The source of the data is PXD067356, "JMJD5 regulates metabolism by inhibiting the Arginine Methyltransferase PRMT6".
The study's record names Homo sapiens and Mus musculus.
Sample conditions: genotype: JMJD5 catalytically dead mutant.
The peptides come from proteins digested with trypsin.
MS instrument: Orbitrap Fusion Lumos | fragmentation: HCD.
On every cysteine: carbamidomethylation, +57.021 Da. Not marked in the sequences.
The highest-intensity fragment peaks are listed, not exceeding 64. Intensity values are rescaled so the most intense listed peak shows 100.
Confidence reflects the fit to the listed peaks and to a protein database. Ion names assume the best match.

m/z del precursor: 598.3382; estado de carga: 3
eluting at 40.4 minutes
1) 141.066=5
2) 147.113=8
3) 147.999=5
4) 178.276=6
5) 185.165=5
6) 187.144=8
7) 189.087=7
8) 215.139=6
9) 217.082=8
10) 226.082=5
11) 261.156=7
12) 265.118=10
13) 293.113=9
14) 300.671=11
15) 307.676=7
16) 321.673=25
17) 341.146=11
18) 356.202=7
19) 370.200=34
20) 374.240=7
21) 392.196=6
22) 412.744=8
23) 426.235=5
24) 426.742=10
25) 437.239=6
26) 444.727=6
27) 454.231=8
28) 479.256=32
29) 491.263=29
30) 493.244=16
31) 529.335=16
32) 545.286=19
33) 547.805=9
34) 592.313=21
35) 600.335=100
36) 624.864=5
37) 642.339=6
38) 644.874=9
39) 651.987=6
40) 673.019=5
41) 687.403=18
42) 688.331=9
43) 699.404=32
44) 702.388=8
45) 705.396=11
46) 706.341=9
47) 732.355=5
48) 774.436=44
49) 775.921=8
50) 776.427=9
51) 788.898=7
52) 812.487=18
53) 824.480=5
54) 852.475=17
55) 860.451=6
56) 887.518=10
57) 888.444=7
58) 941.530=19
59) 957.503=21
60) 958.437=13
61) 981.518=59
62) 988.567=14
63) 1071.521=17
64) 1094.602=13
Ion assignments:
600.335,y5
981.518,b9
370.200,b7 2+
699.404,y6
491.263,b9 2+
321.673,b6 2+
941.530,y8
545.286,b5
812.487,y7
852.475,b8
1094.602,b10
341.146,internal PEN
300.671,y5 2+
426.742,b8 2+
547.805,b10 2+
454.231,internal PENI
147.113,y1
374.240,y3
642.339,b6
437.239,internal PPLE
824.480,a8
624.864,y11 2+
Match: LSRGMPPLEIVPENIK
Reliability: firm
Chemical formula: C80H137N21O23S; Monoisotopic mass: 1791.9917 Da; Precursor error: +0.6 ppm; Backbone bonds with an ion: 9 of 15; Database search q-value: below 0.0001; Source protein: Nuclear receptor corepressor 1 (NCOR1, O75376); Position in protein: 1413-1428; Species: Homo sapiens; Neutral mass: 1791.993 Da